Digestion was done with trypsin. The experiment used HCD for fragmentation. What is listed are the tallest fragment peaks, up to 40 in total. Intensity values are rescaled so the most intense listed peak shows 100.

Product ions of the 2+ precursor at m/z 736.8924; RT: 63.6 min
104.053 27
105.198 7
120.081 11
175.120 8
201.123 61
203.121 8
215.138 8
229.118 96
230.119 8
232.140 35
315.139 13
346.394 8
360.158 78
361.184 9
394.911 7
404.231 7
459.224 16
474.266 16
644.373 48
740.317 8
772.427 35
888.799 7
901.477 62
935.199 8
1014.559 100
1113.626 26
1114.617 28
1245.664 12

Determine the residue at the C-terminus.
That is arginine (R).

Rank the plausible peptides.
DLMVLEQGIIEGR - confident, 99%

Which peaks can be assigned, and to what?
ion	m/z
immonium M	104.053
y1+	175.120
a2+	201.123
b2+	229.118
b2+ 13C	230.119
y2+	232.140
b3+	360.158
y3+	361.184
b4+	459.224
y4+	474.266
y6+	644.373
y7+	772.427
y8+	901.477
y9+	1014.559
y10+	1113.626